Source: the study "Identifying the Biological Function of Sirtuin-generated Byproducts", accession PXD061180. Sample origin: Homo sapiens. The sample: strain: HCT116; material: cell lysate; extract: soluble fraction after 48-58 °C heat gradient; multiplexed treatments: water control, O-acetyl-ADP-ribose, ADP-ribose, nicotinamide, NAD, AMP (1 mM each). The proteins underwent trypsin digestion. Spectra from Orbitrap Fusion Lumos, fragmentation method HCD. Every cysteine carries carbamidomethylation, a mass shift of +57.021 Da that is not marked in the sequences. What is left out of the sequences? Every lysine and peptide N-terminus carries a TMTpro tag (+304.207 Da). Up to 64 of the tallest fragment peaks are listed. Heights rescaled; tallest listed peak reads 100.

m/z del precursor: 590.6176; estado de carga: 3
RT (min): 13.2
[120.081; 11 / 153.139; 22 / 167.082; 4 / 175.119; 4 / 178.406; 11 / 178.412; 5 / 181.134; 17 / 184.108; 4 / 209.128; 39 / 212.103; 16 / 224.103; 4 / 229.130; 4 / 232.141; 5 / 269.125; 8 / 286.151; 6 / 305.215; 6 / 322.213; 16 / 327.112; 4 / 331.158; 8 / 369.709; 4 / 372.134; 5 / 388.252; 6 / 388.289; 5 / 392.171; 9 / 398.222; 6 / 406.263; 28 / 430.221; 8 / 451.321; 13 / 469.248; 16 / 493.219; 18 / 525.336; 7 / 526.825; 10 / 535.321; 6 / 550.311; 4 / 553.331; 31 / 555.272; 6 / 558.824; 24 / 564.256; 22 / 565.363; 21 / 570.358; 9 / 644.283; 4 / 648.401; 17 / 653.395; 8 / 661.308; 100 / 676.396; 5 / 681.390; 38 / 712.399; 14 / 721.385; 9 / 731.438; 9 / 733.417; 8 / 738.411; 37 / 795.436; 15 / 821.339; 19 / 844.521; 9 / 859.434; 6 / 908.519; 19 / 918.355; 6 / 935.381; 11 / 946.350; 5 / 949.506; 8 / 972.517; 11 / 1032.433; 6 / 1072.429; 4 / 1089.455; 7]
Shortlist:
* TFQGPNCPATCGR [0.99]
Modified residues: only the fixed ones
Elemental formula: C67[13C]7H117N21[15N]2O23S2
Theoretical neutral mass: 1768.8310 Da
Intensity explained: 54%
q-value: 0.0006
From protein: Angio-associated migratory cell protein (AAMP, Q13685)
Position in protein: 210-222
Measured neutral mass: 1768.831 Da
Fragment assignments:
661.308: y6
681.390: b3
738.411: b4
553.331: b2
406.263: b1
564.256: y5
821.339: y7
493.219: y4
212.103: internal PN
935.381: y8
120.081: Imm-F
392.171: y3
721.385: b4-NH3
331.158: y6^2
269.125: internal GPN
653.395: a3
949.506: b6
1089.455: y10
525.336: a2
535.321: b2-H2O
305.215: cleaved tag
1032.433: y9
918.355: y8-NH3
372.134: internal PNC
232.141: y2
644.283: y6-NH3
1072.429: y10-NH3
184.108: internal PN-CO
175.119: y1